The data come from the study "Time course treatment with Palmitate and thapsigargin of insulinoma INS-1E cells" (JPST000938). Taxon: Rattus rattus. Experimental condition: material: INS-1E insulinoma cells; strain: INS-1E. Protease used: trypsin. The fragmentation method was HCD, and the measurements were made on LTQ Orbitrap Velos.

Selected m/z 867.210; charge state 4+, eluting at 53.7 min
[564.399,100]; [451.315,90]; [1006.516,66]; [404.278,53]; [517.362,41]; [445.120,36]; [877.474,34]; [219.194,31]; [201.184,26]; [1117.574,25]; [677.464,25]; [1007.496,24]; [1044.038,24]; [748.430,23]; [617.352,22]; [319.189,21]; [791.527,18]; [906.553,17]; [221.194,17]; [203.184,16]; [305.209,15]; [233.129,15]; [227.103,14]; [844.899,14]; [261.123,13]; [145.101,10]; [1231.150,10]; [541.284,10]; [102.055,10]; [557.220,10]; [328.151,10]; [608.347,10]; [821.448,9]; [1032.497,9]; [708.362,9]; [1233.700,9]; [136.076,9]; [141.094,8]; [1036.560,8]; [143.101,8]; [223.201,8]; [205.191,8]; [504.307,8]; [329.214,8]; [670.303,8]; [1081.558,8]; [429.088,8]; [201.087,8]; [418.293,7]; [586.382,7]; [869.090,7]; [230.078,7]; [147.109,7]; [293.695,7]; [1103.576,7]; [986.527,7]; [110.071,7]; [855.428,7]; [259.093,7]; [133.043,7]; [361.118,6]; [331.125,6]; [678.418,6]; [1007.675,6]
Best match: [iTRAQ8plex]-VIC[Carbamidomethyl]AEEPYIC[Carbamidomethyl]K[iTRAQ8plex]DFPETNNILK[iTRAQ8plex]
Match confidence: fairly confident, 90%
Mods: an iTRAQ 8-plex tag on the N-terminus, carbamidomethylation on C3, carbamidomethylation on C10, an iTRAQ 8-plex tag on K11 and an iTRAQ 8-plex tag on K21; Chemical formula: C134[13C]21H249N36[15N]3O45S2; Calculated monoisotopic mass: 3464.8452 Da; Cleavages seen: 12 of 20; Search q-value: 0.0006; From protein: GMP synthase [glutamine-hydrolyzing] (Gmps, Q4V7C6); Residues whose order the peaks leave open: C3-A4, Y8-K11, P14-N17, N18-I19
Assignments:
[564.399,100] [y2+]; [451.315,90] [y1+]; [1006.516,66] [b6+]; [404.278,53] [b1+]; [517.362,41] [b2+]; [445.120,36] [unknown]; [877.474,34] [b5+]; [219.194,31] [unknown]; [201.184,26] [unknown]; [1117.574,25] [b13++]; [677.464,25] [unknown]; [1007.496,24] [unknown]; [1044.038,24] [b12++]; [748.430,23] [b4+]; [617.352,22] [unknown]; [319.189,21] [unknown]; [791.527,18] [y4+]; [906.553,17] [unknown]; [221.194,17] [unknown]; [203.184,16] [unknown]; [305.209,15] [intact tag]; [233.129,15] [internal PY-CO]; [227.103,14] [internal EP]; [844.899,14] [unknown]; [261.123,13] [internal PY]; [145.101,10] [unknown]; [1231.150,10] [unknown]; [541.284,10] [unknown]; [102.055,10] [imm. E]; [557.220,10] [unknown]; [328.151,10] [internal PET]; [608.347,10] [y8-NH3++]; [821.448,9] [internal IC[Carbamidomethyl]K[iTRAQ8plex]D]; [1032.497,9] [unknown]; [708.362,9] [internal C[Carbamidomethyl]K[iTRAQ8plex]D]; [1233.700,9] [unknown]; [136.076,9] [imm. Y]; [141.094,8] [unknown]; [1036.560,8] [unknown]; [143.101,8] [unknown]; [223.201,8] [unknown]; [205.191,8] [unknown]; [504.307,8] [unknown]; [329.214,8] [unknown]; [670.303,8] [unknown]; [1081.558,8] [internal PYIC[Carbamidomethyl]K[iTRAQ8plex]D]; [429.088,8] [unknown]; [201.087,8] [internal AE]; [418.293,7] [unknown]; [586.382,7] [unknown]; [869.090,7] [unknown]; [230.078,7] [unknown]; [147.109,7] [unknown]; [293.695,7] [unknown]; [1103.576,7] [b7+]; [986.527,7] [b11++]; [110.071,7] [unknown]; [855.428,7] [internal C[Carbamidomethyl]K[iTRAQ8plex]DF]; [259.093,7] [internal EE]; [133.043,7] [imm. C(cam)]; [361.118,6] [internal C[Carbamidomethyl]AE]; [331.125,6] [unknown]; [678.418,6] [unknown]; [1007.675,6] [unknown]